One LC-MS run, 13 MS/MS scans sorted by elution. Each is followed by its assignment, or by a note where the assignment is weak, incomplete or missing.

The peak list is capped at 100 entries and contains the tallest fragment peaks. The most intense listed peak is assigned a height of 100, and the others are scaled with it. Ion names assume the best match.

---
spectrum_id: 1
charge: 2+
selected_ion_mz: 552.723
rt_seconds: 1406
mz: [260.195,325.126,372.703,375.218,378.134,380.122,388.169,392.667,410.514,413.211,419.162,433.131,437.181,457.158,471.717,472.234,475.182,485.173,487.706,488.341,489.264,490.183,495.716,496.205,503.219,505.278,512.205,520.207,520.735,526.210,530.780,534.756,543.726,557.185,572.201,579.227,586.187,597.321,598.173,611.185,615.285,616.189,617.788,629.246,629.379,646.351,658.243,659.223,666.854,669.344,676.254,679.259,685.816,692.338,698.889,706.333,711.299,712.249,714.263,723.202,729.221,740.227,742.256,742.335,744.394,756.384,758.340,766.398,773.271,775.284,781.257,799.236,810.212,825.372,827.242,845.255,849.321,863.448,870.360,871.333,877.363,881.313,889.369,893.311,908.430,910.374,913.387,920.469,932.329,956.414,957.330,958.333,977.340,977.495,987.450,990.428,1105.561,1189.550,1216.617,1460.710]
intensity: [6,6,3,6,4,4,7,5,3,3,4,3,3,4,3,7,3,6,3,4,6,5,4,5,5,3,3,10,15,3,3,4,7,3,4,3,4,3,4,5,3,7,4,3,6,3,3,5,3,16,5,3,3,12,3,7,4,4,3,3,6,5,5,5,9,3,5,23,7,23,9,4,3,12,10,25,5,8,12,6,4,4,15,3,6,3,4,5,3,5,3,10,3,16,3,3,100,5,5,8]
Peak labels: 260.20 [y2], 375.22 [y3], 489.26 [y4], 775.28 [y6], 616.19 [b5], 845.26 [b7], 958.33 [b8], 472.23 [y4-NH3], 870.36 [y7-H2O], 871.33 [y7-NH3], 598.17 [b5-H2O], 781.26 [b7-CH4SO], 827.24 [b7-H2O], 543.73 [p-H2O(2+)]
Top candidate: SEIDM[Oxidation]NDIK and an aluminium ion in place of three protons (+23.958 Da), position not fixed by the fragments - 90%
Source protein: Annexin A1 (ANXA1, P04083)

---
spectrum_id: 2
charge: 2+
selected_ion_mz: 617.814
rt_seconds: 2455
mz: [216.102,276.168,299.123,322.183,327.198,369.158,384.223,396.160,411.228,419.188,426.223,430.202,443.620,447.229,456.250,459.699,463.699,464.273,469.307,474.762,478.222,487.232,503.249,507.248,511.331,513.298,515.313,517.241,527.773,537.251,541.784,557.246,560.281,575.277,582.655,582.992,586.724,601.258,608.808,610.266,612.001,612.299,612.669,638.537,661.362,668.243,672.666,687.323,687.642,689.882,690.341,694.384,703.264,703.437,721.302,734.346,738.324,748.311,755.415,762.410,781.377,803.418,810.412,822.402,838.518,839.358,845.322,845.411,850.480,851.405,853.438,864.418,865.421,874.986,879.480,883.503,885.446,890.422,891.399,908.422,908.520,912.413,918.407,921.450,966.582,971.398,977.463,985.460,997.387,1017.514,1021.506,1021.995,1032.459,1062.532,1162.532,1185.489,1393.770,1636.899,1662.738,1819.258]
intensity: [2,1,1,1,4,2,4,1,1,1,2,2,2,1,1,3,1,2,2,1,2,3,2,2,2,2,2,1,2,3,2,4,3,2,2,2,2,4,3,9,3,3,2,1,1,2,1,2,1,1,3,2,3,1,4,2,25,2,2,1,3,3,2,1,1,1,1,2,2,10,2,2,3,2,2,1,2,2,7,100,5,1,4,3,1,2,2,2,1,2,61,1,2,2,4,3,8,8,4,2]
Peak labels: 447.23 [y4], 610.27 [y5], 738.32 [y6], 851.41 [y7], 908.42 [y8], 1021.51 [y9], 327.20 [b3], 384.22 [b4], 845.41 [b8], 430.20 [y4-NH3], 721.30 [y6-NH3], 890.42 [y8-H2O], 891.40 [y8-NH3], 608.81 [p-H2O(2+)]
Top candidate: NVIGLQM[Dioxidation]GTNR - 90%
Source protein: Transgelin-2 (TAGLN2, P37802)

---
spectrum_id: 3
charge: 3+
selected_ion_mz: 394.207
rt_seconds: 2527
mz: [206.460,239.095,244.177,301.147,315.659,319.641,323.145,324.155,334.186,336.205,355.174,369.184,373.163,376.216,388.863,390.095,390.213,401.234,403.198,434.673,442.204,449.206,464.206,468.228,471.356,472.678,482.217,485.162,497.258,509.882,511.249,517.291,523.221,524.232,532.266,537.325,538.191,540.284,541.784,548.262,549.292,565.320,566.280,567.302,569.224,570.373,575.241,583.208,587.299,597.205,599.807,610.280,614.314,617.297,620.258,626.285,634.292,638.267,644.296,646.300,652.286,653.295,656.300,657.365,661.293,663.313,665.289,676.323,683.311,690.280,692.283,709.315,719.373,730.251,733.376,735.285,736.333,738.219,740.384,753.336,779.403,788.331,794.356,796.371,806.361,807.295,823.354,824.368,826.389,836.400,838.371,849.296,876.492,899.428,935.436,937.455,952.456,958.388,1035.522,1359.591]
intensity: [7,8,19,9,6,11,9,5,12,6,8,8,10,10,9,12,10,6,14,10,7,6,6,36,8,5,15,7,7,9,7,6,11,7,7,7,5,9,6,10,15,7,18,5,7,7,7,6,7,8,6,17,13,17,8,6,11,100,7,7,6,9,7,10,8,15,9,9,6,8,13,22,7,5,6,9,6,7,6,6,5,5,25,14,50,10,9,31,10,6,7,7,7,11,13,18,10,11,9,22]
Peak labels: no ion series assigned
Top candidate: no confident match

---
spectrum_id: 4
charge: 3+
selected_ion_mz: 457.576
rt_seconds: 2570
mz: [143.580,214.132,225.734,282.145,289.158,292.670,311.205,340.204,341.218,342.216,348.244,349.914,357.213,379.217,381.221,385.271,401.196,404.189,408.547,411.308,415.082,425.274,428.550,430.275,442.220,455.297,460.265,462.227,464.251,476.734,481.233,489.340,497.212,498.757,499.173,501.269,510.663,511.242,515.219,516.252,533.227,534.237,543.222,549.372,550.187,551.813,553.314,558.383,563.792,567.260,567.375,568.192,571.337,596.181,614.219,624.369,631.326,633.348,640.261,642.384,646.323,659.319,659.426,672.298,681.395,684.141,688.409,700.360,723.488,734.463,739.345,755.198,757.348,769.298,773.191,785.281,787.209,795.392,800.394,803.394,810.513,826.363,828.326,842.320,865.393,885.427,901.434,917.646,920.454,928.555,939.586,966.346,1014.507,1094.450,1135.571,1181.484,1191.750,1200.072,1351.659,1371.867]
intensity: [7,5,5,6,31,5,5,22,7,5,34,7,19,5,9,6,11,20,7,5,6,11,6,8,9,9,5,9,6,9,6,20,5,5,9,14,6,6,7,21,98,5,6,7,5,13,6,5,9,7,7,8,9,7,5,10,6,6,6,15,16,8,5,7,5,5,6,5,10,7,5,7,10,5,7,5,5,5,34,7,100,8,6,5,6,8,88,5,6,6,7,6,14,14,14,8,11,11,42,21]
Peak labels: 289.16 [y2], 515.22 [y4], 800.39 [y7], 901.43 [y8], 1014.51 [y9], 357.21 [b3], 571.34 [b5], 642.38 [b6], 497.21 [y4-H2O], 442.22 [y8-H2O(2+)], 498.76 [y9-H2O(2+)], 624.37 [b6-H2O]
Top candidate: DKILTATIEN[Ammonia-loss]NR - 40%; DKILTATIENN[Ammonia-loss]R - 5%; something else - 55%

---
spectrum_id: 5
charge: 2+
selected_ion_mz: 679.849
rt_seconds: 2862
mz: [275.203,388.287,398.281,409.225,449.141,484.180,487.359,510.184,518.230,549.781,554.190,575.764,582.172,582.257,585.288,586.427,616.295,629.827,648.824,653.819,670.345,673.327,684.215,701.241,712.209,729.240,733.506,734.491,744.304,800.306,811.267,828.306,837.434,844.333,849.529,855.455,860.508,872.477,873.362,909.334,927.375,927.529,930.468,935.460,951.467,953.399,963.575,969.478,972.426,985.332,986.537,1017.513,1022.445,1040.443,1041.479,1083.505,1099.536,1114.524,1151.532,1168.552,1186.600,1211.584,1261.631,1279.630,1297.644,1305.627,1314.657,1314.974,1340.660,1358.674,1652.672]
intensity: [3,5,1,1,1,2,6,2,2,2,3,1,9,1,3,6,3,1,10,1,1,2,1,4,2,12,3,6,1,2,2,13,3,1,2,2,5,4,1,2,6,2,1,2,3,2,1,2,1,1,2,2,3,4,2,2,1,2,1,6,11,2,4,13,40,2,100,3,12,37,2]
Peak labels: 275.20 [y2], 388.29 [y3], 487.36 [y4], 586.43 [y5], 733.51 [y6], 872.48 [y7], 986.54 [y8], 1186.60 [y10], 855.46 [y7-NH3], 549.78 [y9-NH3(2+)], 585.29 [y10-NH3(2+)], 953.40 [b9-H2O]
Top candidate: TAAENDFVVLKK + an aluminium ion in place of three protons (+23.958 Da) (site open) - 40%; something else - 60%

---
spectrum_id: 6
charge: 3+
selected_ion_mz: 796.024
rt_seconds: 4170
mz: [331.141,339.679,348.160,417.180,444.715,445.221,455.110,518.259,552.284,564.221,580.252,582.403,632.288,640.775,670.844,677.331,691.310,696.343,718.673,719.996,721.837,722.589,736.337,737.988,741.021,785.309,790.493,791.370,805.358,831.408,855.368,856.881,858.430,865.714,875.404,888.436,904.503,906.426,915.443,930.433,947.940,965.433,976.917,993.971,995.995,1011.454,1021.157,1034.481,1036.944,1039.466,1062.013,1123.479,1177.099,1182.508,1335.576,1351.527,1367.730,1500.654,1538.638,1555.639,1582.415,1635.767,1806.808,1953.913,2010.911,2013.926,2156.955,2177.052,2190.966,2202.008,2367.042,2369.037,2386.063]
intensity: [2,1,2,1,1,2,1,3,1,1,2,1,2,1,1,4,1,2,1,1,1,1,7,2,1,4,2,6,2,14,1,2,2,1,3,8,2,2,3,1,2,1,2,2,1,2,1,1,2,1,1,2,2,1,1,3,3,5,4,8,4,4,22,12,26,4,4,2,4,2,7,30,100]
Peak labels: no ion series assigned
Top candidate: no peptide assigned

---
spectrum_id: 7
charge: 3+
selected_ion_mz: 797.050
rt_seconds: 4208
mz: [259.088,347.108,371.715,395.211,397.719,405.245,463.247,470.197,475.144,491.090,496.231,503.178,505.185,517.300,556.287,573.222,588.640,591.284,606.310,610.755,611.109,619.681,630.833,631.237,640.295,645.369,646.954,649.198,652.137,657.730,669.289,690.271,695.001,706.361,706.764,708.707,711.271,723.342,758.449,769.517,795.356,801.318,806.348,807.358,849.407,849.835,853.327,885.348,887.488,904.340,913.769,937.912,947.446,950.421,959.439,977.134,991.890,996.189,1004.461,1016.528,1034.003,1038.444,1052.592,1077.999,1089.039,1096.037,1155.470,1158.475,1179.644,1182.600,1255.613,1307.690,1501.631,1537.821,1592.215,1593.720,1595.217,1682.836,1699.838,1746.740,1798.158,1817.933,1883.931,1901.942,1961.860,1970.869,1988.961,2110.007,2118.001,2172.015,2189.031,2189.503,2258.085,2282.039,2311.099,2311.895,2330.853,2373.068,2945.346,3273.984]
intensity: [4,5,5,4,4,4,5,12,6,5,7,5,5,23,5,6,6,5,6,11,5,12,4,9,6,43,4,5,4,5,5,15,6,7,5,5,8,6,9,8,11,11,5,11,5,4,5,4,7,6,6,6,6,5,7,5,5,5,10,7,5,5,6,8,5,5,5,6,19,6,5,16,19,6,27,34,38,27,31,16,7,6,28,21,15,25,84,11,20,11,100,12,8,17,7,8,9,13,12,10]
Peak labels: 517.30 [y5], 645.37 [y6], 758.45 [y7], 887.49 [y8], 1016.53 [y9], 1307.69 [y11], 1699.84 [y14], 1901.94 [y15], 1988.96 [y16], 2118.00 [y17], 2189.03 [y18], 690.27 [b6], 853.33 [b7], 1682.84 [y14-NH3], 1883.93 [y15-H2O], 2172.02 [y18-NH3]
Top candidate: AEAESW[Oxidation]YQTKYEELQITAGR - 85%; something else - 15%
Source protein: Keratin, type II cytoskeletal 6B (KRT6B, P04259)

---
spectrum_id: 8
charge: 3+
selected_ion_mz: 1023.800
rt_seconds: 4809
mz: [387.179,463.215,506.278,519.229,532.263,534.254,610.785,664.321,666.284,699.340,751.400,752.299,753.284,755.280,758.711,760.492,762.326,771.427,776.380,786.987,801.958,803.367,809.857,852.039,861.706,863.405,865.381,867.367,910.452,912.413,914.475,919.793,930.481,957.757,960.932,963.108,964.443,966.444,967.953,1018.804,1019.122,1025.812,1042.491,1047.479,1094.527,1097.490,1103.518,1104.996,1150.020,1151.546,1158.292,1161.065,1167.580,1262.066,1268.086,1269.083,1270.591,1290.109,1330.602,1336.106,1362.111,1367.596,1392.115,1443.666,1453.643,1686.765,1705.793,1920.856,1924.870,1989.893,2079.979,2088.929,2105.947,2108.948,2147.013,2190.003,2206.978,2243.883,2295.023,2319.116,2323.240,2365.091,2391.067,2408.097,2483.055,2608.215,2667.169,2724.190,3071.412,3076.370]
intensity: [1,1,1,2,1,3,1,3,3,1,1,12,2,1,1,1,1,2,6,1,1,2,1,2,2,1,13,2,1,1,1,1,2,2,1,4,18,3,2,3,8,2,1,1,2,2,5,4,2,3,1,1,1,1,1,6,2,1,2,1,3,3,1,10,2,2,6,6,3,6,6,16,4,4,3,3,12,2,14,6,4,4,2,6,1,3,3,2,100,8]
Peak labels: 752.30 [y6], 865.38 [y7], 964.44 [y8], 532.26 [y9(2+)], 1453.64 [y13], 1290.11 [y23(2+)], 2105.95 [b19], 2667.17 [b24], 1686.77 [b15-NH3], 1989.89 [b18-NH3], 2088.93 [b19-NH3], 1094.53 [b20-NH3(2+)], 1268.09 [b23-NH3(2+)], 463.22 [int LYDA]
Top candidate: VLYDAELSQMQ[Deamidated]THVSDTSVVLSM[Oxidation]DNNR - 25%; VLYDAELSQ[Deamidated]MQTHVSDTSVVLSM[Oxidation]DNNR - 20%; VLYDAELSQMQTHVSDTSVVLSM[Oxidation]DNNR isolated at M+1 - 10%; something else - 45%

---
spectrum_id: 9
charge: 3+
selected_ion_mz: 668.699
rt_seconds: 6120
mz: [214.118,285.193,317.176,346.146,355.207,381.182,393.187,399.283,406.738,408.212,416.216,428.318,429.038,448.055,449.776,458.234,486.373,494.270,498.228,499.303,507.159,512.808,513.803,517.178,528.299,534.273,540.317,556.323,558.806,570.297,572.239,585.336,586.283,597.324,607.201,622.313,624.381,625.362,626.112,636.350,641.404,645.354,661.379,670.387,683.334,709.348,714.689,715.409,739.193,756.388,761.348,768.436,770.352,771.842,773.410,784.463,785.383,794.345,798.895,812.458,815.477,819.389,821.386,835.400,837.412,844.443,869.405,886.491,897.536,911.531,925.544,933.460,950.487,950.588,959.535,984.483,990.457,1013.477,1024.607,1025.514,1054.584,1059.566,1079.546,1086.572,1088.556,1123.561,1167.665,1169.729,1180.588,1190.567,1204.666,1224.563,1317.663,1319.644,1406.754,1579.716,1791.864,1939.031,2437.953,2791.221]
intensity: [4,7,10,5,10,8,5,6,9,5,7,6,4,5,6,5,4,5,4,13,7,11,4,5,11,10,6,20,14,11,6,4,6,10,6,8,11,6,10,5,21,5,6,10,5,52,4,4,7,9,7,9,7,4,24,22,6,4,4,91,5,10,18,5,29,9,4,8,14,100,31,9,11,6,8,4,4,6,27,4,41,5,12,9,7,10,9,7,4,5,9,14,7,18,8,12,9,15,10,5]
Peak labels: 381.18 [y3], 494.27 [y4], 622.31 [y5], 709.35 [y6], 837.41 [y7], 950.49 [y8], 1079.55 [y9], 499.30 [b4], 556.32 [b5], 812.46 [b7], 406.74 [b7(2+)], 925.54 [b8], 1054.58 [b9], 1167.67 [b10], 645.35 [y6-CH4SO], 773.41 [y7-CH4SO], 819.39 [y7-H2O], 886.49 [y8-CH4SO], 933.46 [y8-NH3], 1317.66 [y11-H2O], 784.46 [a7], 416.22 [int SQLS]
Top candidate: RTLQGLE[Methyl]IELQSQLSM[Oxidation]K - 45%; RTIQGLE[Methyl]IELQSQLSM[Oxidation]K - 45%

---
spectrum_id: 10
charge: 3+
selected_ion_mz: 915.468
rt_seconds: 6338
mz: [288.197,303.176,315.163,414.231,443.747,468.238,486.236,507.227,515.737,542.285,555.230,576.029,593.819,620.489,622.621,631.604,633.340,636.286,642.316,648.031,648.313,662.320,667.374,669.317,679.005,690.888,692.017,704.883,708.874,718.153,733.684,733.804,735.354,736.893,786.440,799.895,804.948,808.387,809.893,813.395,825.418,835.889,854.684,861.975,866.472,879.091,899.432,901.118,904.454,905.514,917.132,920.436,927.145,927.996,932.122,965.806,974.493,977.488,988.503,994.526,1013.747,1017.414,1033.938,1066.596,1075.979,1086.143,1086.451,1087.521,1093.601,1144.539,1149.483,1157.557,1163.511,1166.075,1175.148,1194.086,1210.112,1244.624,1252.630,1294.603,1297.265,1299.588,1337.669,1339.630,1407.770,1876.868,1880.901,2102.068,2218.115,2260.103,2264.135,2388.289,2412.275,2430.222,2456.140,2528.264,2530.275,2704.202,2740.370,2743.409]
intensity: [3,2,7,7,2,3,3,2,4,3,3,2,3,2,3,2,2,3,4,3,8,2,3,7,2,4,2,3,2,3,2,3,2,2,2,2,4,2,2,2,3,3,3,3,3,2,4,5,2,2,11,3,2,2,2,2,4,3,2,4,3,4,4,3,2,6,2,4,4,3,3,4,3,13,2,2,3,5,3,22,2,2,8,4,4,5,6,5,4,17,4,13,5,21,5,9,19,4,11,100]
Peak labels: no ion series assigned
Top candidate: no peptide assigned

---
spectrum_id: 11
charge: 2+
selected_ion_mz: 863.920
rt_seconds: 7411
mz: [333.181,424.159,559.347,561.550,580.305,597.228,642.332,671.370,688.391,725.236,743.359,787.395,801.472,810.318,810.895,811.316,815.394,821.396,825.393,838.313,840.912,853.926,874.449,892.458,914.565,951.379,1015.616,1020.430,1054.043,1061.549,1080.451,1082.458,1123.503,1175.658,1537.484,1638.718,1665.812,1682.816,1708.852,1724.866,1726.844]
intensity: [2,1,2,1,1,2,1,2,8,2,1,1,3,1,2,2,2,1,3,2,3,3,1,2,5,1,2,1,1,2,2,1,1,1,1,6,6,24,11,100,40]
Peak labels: 333.18 [y3], 559.35 [y5], 688.39 [y6], 801.47 [y7], 914.57 [y8], 1015.62 [y9], 671.37 [y6-NH3]
Top candidate: GLGTDEDTLIEILASR + an aluminium ion in place of three protons (+23.958 Da) (site open) - 40%; something else - 60%

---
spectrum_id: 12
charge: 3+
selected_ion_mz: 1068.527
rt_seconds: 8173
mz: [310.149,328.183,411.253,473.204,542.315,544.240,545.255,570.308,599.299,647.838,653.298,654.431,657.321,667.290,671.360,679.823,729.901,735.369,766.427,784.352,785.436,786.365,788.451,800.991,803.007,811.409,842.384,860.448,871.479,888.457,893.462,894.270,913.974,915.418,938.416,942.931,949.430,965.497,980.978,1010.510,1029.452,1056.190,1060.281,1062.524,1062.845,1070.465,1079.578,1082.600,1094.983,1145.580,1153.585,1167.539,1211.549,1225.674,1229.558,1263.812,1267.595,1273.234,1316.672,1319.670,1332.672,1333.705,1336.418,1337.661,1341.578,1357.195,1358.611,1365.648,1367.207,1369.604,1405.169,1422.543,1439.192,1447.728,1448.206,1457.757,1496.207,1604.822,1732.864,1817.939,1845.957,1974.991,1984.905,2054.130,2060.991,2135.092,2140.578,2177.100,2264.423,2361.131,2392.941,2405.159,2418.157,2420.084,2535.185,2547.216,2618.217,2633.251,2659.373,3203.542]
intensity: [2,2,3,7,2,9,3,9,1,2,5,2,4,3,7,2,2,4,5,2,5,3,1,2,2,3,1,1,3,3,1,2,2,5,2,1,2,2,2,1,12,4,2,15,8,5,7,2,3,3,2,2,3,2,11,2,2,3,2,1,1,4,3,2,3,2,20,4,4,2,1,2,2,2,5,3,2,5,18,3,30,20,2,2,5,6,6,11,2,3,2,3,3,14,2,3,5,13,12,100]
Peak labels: 310.15 [y2], 473.20 [y3], 544.24 [y4], 657.32 [y5], 786.37 [y6], 915.42 [y7], 1029.45 [y8], 1229.56 [y10], 1358.61 [y11], 679.82 [y11(2+)], 938.42 [y15(2+)], 2420.08 [y20], 1496.21 [y25(2+)], 328.18 [b3], 570.31 [b5], 671.36 [b6], 871.48 [b8], 1457.76 [b13], 1604.82 [b14], 1732.86 [b15], 1845.96 [b16], 1974.99 [b17], 2418.16 [b21], 2547.22 [b22], 1447.73 [b25(2+)], 1211.55 [y10-H2O], 1341.58 [y11-NH3], 1365.65 [y23-NH3(2+)], 766.43 [b7-H2O], 1082.60 [b10-H2O], 1357.20 [b24-H2O(2+)], 1439.19 [b25-NH3(2+)], 542.32 [a5], 1817.94 [a16], 1062.52 [p-H2O(3+)], 1062.85 [p-NH3(3+)], 3203.54 [p]
Top candidate: VLDELTLSKTDLEM[Oxidation]QIESLNEELAYM[Dioxidation]K - 90%
Source protein: Keratin, type I cytoskeletal 13 (KRT13, P13646)

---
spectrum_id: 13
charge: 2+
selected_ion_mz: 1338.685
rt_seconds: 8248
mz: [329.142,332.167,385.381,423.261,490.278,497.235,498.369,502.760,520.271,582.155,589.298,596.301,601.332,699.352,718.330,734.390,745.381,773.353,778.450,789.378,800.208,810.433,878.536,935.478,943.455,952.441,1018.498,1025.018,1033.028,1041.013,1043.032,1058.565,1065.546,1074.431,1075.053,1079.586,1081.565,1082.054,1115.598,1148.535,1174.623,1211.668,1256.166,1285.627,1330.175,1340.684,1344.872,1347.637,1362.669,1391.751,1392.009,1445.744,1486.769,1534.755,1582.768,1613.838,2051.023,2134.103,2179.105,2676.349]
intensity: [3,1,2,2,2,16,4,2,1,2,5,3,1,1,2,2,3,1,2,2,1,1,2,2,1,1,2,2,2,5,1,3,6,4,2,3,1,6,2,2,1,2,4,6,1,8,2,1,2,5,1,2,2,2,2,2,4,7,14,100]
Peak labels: 497.24 [y4], 596.30 [y5], 810.43 [y7], 1391.75 [y13], 589.30 [b5], 718.33 [b6], 789.38 [b7], 952.44 [b8], 1065.55 [b9], 1285.63 [b11], 1582.77 [b14], 1174.62 [b22(2+)], 1256.17 [b23(2+)], 1081.57 [b20-H2O(2+)], 1082.05 [b20-NH3(2+)], 1330.18 [p-NH3(2+)], 2676.35 [p]
Top candidate: M[Oxidation]KEIAEAYLGYPVTNAVITVPAYF - 99%
Source protein: Heat shock 70 kDa protein 1A (HSPA1A, P0DMV8)

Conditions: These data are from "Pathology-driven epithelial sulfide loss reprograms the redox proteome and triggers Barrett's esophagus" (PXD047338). Source organism: Homo sapiens. Sample details: material: esophageal biopsy. Digestion: trypsin. Spectrometer: timsTOF Pro 2.